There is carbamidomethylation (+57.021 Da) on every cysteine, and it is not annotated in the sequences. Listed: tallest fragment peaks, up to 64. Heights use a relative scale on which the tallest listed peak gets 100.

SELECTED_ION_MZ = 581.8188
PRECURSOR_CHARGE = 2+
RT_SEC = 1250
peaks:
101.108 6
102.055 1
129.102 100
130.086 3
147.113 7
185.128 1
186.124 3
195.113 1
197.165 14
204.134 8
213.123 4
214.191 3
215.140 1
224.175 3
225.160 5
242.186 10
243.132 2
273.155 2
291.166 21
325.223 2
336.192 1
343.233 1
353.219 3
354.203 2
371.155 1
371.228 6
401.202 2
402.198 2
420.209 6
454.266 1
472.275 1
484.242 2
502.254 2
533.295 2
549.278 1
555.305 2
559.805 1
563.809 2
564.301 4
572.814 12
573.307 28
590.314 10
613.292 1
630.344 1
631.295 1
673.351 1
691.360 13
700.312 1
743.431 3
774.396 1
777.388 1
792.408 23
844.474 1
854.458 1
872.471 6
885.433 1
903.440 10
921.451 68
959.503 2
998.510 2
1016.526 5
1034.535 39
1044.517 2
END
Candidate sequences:
1) KIETTGLESGK (confidence 0.99)
Mass error: -0.9 ppm
Backbone bonds with an ion: 10 of 10
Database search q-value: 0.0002
Protein match: Mucin, putative (BN1205_024730, B6KJG3)
Position in protein: 174-184
Neutral mass: 1161.623 Da
Stretches of unproven order: none
Fragment matches:
  101.108 a1
  102.055 imm E
  129.102 y1-H2O
  130.086 y1-NH3
  147.113 y1
  186.124 y2-H2O
  204.134 y2
  214.191 a2
  215.140 internal IE-CO
  224.175 b2-H2O
  225.160 b2-NH3
  242.186 b2
  243.132 internal IE
  273.155 y3-H2O
  291.166 y3
  343.233 a3
  353.219 b3-H2O
  354.203 b3-NH3
  371.228 b3
  401.202 internal TGLE
  402.198 y4-H2O
  420.209 y4
  454.266 b4-H2O
  472.275 b4
  533.295 y5
  572.814 parent-H2O^2
  573.307 parent-NH3^2
  590.314 y6
  630.344 b6
  673.351 y7-H2O
  691.360 y7
  743.431 b7
  774.396 y8-H2O
  792.408 y8
  844.474 a8
  854.458 b8-H2O
  872.471 b8
  903.440 y9-H2O
  921.451 y9
  959.503 b9
  998.510 b10-H2O
  1016.526 b10
  1034.535 y10

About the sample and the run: Organism(s): Toxoplasma gondii RH. About 2 billion tachyzoites given 150 µM biotin for 24 h, lysed in RIPA, streptavidin magnetic bead enrichment, on-bead trypsin digestion, C18 desalting; nano-UPLC C18 30-min gradient, Q Exactive DDA top-20 HCD, positive mode. Conditions of this sample: strain: RH Δku80 TATi; material: tachyzoites; treatment: biotin; dose: 150 µM; time: 24 h; medium: ED1 medium in human foreskin fibroblasts; extract: streptavidin pulldown. Protein cleavage by trypsin. Instrument used: Q Exactive.